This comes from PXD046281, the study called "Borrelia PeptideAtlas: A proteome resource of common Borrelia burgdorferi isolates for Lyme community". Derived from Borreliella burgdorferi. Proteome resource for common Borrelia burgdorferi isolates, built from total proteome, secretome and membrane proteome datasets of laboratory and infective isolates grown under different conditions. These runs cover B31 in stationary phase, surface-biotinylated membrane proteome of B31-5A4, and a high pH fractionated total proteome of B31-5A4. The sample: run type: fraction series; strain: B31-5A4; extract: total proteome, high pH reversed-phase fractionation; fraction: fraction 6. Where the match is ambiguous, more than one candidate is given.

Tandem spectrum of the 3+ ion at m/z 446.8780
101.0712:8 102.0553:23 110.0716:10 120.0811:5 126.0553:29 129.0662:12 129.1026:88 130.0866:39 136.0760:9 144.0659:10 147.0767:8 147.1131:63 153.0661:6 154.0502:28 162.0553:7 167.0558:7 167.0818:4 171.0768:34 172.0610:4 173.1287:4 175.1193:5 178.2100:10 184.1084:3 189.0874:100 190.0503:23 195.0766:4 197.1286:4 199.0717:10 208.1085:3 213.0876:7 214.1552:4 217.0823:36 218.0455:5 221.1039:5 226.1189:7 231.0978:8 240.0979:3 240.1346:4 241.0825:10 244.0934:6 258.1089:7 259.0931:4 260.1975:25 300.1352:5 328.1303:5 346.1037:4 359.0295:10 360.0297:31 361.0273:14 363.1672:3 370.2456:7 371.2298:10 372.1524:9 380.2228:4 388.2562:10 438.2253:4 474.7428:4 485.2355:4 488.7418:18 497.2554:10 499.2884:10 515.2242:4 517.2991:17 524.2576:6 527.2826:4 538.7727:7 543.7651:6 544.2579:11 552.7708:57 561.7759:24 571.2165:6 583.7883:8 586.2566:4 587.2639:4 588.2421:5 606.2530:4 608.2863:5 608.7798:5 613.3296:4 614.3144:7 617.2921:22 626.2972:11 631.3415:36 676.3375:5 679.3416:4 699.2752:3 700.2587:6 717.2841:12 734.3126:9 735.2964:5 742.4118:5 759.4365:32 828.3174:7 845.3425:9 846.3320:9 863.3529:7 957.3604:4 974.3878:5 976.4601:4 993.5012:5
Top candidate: SEEIN[+0.9840]KM[+15.9949]LDN[+0.9840]K
Probability correct: 95%
Modifications: deamidation on N5, oxidation on M7 and deamidation on N10 | Chemical formula: C54H91N13O24S | Precursor neutral mass: 1337.612 Da | Order not fixed by the main ion series: I4-L8, D9-N10
Assigned peaks: 147.1131 y1, 189.0874 y3++, 993.5012 y8, 497.2554 y8++, 561.7759 y9++, 626.2972 y10++, 217.0823 b2, 129.1026 y1-H2O, 130.0866 y1-NH3, 976.4601 y8-NH3, 488.7418 y8-NH3++, 552.7708 y9-H2O++, 617.2921 y10-H2O++, 199.0717 b2-H2O, 588.2421 b10-NH3++, 102.0553 immonium E